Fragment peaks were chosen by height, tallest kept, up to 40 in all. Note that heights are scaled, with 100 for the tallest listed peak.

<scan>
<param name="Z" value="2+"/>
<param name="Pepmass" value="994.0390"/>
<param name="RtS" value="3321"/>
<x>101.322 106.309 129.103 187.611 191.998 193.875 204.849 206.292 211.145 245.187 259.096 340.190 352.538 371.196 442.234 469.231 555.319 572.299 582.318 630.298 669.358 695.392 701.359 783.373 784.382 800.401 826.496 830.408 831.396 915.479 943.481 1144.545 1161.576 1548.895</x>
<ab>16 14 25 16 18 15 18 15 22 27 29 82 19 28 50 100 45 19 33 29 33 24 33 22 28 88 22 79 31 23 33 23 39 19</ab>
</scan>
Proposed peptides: {"AVAEALNMPYTPLEEILL": "90%"}
Mods: none | Formula: C91H147N19O28S | Mass error: +12.6 ppm | Share of listed intensity explained: 56% | Backbone bonds with an ion: 7 of 17 | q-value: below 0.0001 | Source protein: Alanine dehydrogenase (DEACI_2540, A0A8S0WGR0) | Residues: 354-371 | Taxon: Acididesulfobacillus acetoxydans | Observed mass: 1986.063 Da | Order taken from the database: A1-E4, P9-T11, P12-I16
Identified fragments: 469.23 internal-PLEE; 800.40 b8; 340.19 internal-PLE; 442.23 b5; 555.32 b6; 1161.58 b11; 582.32 internal-PLEEI; 669.36 b7; 701.36 internal-PYTPLE; 371.20 b4; 245.19 y2; 1144.55 b11-NH3; 783.37 b8-NH3; 826.50 y7

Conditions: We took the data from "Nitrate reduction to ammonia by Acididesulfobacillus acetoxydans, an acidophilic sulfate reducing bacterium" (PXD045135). The material is from Acididesulfobacillus acetoxydans. Recorded for this sample: strain: DSM 29876; material: cells; medium: anoxic basal medium with glycerol and yeast extract; time: mid-exponential phase; treatment: sulfate as electron acceptor (20 mM sulfate). Proteolytic enzyme: trypsin. Fragment spectra were generated by HCD and measured on Orbitrap Exploris 480.